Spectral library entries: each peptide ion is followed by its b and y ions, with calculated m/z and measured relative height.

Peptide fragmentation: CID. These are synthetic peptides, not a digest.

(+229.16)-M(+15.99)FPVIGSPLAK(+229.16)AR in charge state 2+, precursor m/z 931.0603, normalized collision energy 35
> mz:377.206 int:286 b1
> mz:524.274 int:286 b2
> mz:720.395 int:143 b4
> mz:742.961 int:286 y12(2+)
> mz:833.479 int:286 b5
> mz:884.588 int:286 y6
> mz:890.501 int:571 b6
> mz:1028.641 int:571 y8
> mz:1141.725 int:286 y9
> mz:1337.847 int:1000 y11
> mz:1484.915 int:286 y12

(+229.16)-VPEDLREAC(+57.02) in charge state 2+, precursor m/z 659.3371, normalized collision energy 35
> mz:329.239 int:400 b1
> mz:470.277 int:70 b6(2+)
> mz:495.221 int:30 y8(2+)
> mz:535.229 int:80 y4
> mz:555.334 int:60 b3
> mz:570.317 int:120 b8(2+)
> mz:648.313 int:1000 y5
> mz:670.361 int:850 b4
> mz:763.340 int:70 y6
> mz:783.445 int:40 b5
> mz:989.436 int:760 y8

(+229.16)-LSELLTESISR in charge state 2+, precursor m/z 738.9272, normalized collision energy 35
> mz:262.151 int:30 y2
> mz:343.254 int:310 b1
> mz:375.235 int:20 y3
> mz:430.286 int:170 b2
> mz:462.267 int:750 y4
> mz:559.329 int:670 b3
> mz:591.310 int:100 y5
> mz:672.413 int:600 b4
> mz:692.357 int:310 y6
> mz:785.497 int:620 b5
> mz:805.441 int:330 y7
> mz:886.545 int:270 b6
> mz:918.525 int:570 y8
> mz:1015.587 int:530 b7
> mz:1047.568 int:200 y9
> mz:1102.619 int:250 b8
> mz:1134.600 int:1000 y10
> mz:1215.703 int:40 b9
> mz:1302.735 int:200 b10

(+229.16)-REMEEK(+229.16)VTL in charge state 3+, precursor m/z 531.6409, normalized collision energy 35
> mz:233.150 int:250 y2
> mz:258.161 int:312 b2(2+)
> mz:323.681 int:125 b3(2+)
> mz:386.271 int:62 b1
> mz:388.202 int:938 b4(2+)
> mz:452.723 int:1000 b5(2+)
> mz:474.284 int:375 y6(2+)
> mz:515.314 int:62 b2
> mz:604.326 int:188 y8(2+)
> mz:631.352 int:875 b6(2+)
> mz:646.354 int:62 b3
> mz:680.887 int:750 b7(2+)
> mz:689.476 int:375 y4
> mz:775.397 int:62 b4
> mz:818.518 int:375 y5
> mz:904.440 int:62 b5
> mz:947.561 int:62 y6

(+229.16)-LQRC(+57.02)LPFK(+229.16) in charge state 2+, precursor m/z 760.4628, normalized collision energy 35
> mz:343.254 int:120 b1
> mz:376.276 int:350 y1
> mz:394.226 int:10 b4(2+)
> mz:450.768 int:20 b5(2+)
> mz:471.313 int:100 b2
> mz:499.294 int:60 b6(2+)
> mz:523.344 int:90 y2
> mz:525.310 int:40 y6(2+)
> mz:572.829 int:40 b7(2+)
> mz:589.339 int:80 y7(2+)
> mz:620.397 int:1000 y3
> mz:627.414 int:160 b3
> mz:733.481 int:250 y4
> mz:787.445 int:70 b4
> mz:893.512 int:270 y5
> mz:900.529 int:420 b5
> mz:997.581 int:20 b6
> mz:1049.613 int:60 y6
> mz:1144.650 int:220 b7
> mz:1177.671 int:80 y7

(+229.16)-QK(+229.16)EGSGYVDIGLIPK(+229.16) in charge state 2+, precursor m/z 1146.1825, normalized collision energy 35
> mz:358.229 int:10 b1
> mz:376.276 int:70 y1
> mz:473.328 int:880 y2
> mz:586.413 int:90 y3
> mz:604.837 int:30 b7(2+)
> mz:654.372 int:20 b8(2+)
> mz:699.497 int:20 y4
> mz:711.885 int:220 b9(2+)
> mz:715.487 int:40 b2
> mz:756.518 int:70 y5
> mz:768.427 int:40 b10(2+)
> mz:796.938 int:270 b11(2+)
> mz:844.529 int:100 b3
> mz:853.480 int:320 b12(2+)
> mz:869.602 int:340 y6
> mz:901.551 int:20 b4
> mz:910.022 int:210 b13(2+)
> mz:958.548 int:10 b14(2+)
> mz:967.572 int:70 y14(2+)
> mz:984.629 int:50 y7
> mz:988.583 int:30 b5
> mz:1045.604 int:30 b6
> mz:1083.698 int:30 y8
> mz:1208.668 int:40 b7
> mz:1303.782 int:30 y10
> mz:1307.736 int:100 b8
> mz:1422.763 int:540 b9
> mz:1447.836 int:50 y12
> mz:1535.847 int:130 b10
> mz:1592.868 int:50 b11
> mz:1705.953 int:250 b12
> mz:1819.037 int:1000 b13

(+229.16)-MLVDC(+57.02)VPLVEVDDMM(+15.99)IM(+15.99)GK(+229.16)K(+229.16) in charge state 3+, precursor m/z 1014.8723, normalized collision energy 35
> mz:376.276 int:200 y1
> mz:474.295 int:200 b2
> mz:573.363 int:200 b3
> mz:664.879 int:200 y7(2+)
> mz:688.390 int:800 b4
> mz:722.392 int:200 y8(2+)
> mz:790.555 int:400 y3
> mz:848.421 int:400 b5
> mz:947.489 int:1000 b6
> mz:1048.564 int:400 y14(2+)
> mz:1178.113 int:400 y16(2+)
> mz:1256.694 int:200 b9
> mz:1443.777 int:200 y8

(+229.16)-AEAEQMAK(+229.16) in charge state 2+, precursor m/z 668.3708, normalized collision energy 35
> mz:301.207 int:380 b1
> mz:353.710 int:60 y4(2+)
> mz:376.276 int:870 y1
> mz:430.250 int:920 b2
> mz:447.313 int:680 y2
> mz:453.749 int:40 y6(2+)
> mz:501.287 int:320 b3
> mz:518.271 int:40 y7(2+)
> mz:578.353 int:600 y3
> mz:630.330 int:930 b4
> mz:706.412 int:570 y4
> mz:758.388 int:510 b5
> mz:835.455 int:290 y5
> mz:889.429 int:700 b6
> mz:906.492 int:1000 y6
> mz:960.466 int:490 b7
> mz:1035.534 int:400 y7

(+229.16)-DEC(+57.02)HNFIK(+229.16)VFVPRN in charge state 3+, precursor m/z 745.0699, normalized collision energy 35
> mz:345.197 int:361 b1
> mz:386.215 int:222 y3
> mz:443.190 int:389 b5(2+)
> mz:474.240 int:222 b2
> mz:485.283 int:111 y4
> mz:516.724 int:167 b6(2+)
> mz:544.843 int:139 y7(2+)
> mz:573.266 int:83 b7(2+)
> mz:601.385 int:111 y8(2+)
> mz:632.352 int:222 y5
> mz:634.270 int:194 b3
> mz:674.919 int:250 y9(2+)
> mz:731.420 int:278 y6
> mz:731.940 int:167 y10(2+)
> mz:751.895 int:333 b8(2+)
> mz:771.329 int:167 b4
> mz:800.470 int:139 y11(2+)
> mz:801.429 int:584 b9(2+)
> mz:874.963 int:833 b10(2+)
> mz:880.485 int:278 y12(2+)
> mz:885.372 int:167 b5
> mz:924.498 int:1000 b11(2+)
> mz:945.006 int:194 y13(2+)
> mz:973.024 int:139 b12(2+)
> mz:1032.441 int:167 b6
> mz:1088.678 int:139 y7
> mz:1145.525 int:139 b7
> mz:1201.762 int:56 y8
> mz:1348.830 int:28 y9

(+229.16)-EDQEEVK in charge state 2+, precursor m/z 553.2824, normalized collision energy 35
> mz:246.181 int:240 y2
> mz:359.213 int:40 b1
> mz:375.224 int:50 y3
> mz:474.240 int:500 b2
> mz:504.266 int:40 y4
> mz:602.298 int:120 b3
> mz:632.325 int:210 y5
> mz:731.341 int:310 b4
> mz:747.352 int:20 y6
> mz:860.383 int:1000 b5
> mz:959.452 int:440 b6

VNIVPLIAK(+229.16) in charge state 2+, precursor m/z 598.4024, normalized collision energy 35
> mz:214.119 int:60 b2
> mz:327.203 int:280 b3
> mz:376.276 int:180 y1
> mz:385.771 int:70 y5(2+)
> mz:426.271 int:450 b4
> mz:435.305 int:40 y6(2+)
> mz:447.313 int:210 y2
> mz:491.847 int:40 y7(2+)
> mz:523.324 int:30 b5
> mz:548.868 int:30 y8(2+)
> mz:560.397 int:80 y3
> mz:636.408 int:10 b6
> mz:673.481 int:20 y4
> mz:749.492 int:150 b7
> mz:770.534 int:1000 y5
> mz:820.529 int:80 b8
> mz:869.602 int:60 y6
> mz:982.686 int:20 y7

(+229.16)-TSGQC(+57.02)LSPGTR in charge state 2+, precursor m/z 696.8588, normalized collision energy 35
> mz:259.140 int:30 y5(2+)
> mz:276.167 int:10 y2
> mz:331.218 int:130 b1
> mz:333.188 int:20 y3
> mz:395.697 int:40 y7(2+)
> mz:418.250 int:80 b2
> mz:430.241 int:350 y4
> mz:459.727 int:10 y8(2+)
> mz:475.271 int:70 b3
> mz:488.237 int:10 y9(2+)
> mz:517.273 int:190 y5
> mz:531.753 int:10 y10(2+)
> mz:603.330 int:210 b4
> mz:630.357 int:210 y6
> mz:763.361 int:310 b5
> mz:790.388 int:160 y7
> mz:876.445 int:400 b6
> mz:918.446 int:60 y8
> mz:963.477 int:1000 b7
> mz:975.468 int:210 y9
> mz:1062.500 int:420 y10
> mz:1117.551 int:30 b9
> mz:1218.599 int:160 b10

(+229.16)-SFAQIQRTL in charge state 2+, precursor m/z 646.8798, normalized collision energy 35
> mz:233.150 int:40 y2
> mz:259.158 int:30 y4(2+)
> mz:317.202 int:160 b1
> mz:389.251 int:80 y3
> mz:464.271 int:200 b2
> mz:488.782 int:20 y8(2+)
> mz:517.309 int:260 y4
> mz:530.809 int:1000 b7(2+)
> mz:535.308 int:280 b3
> mz:581.333 int:630 b8(2+)
> mz:630.393 int:170 y5
> mz:663.366 int:650 b4
> mz:758.452 int:160 y6
> mz:776.450 int:490 b5
> mz:829.489 int:260 y7
> mz:904.509 int:340 b6
> mz:976.557 int:300 y8